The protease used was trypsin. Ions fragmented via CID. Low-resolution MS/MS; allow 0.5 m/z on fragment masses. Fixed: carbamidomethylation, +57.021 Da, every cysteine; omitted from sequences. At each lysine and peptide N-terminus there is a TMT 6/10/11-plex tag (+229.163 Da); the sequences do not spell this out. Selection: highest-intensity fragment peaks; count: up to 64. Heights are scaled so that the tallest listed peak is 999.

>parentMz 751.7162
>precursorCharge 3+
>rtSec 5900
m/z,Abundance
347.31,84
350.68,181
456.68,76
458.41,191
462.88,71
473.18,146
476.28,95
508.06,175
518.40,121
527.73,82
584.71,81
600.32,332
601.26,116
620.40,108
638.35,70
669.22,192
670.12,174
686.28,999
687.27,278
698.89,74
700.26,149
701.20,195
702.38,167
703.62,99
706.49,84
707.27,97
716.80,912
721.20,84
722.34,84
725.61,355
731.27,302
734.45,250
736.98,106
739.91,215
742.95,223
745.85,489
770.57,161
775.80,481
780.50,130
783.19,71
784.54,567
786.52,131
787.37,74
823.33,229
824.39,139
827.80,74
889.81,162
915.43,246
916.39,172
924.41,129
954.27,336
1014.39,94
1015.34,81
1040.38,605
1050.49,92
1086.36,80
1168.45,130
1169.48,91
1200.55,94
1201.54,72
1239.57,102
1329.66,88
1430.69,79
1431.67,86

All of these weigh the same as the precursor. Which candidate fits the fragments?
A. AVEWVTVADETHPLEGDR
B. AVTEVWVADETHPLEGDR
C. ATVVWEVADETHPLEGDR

C, i.e. ATVVWEVADETHPLEGDR. Matched b and y ions: 21 for A, 21 for B and 25 for C.

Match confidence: very strong
Peak assignments:
- y3+, 347.31
- y8++, 462.88
- a3+, 473.18
- y4+, 476.28
- y9++, 527.73
- y10++, 584.71
- b4+, 600.32
- b4+ M+1, 601.26
- y11++, 620.40
- y6-NH3+, 669.22
- y6+, 686.28
- y6+ M+1, 687.27
- y13++, 734.45
- precursor-H2O+++, 745.85
- b12++, 784.54
- b5+, 786.52
- b5+ M+1, 787.37
- y7+, 823.33
- y7+ M+1, 824.39
- y14++, 827.80
- b14++, 889.81
- b6+, 915.43
- b6+ M+1, 916.39
- y8+, 924.41
- b15++, 954.27
- b7+, 1014.39
- b17++, 1040.38
- y10+, 1168.45
- y10+ M+1, 1169.48
- b9+, 1200.55
- b9+ M+1, 1201.54
- y11+, 1239.57
- b10+, 1329.66
- b11+, 1430.69
- b11+ M+1, 1431.67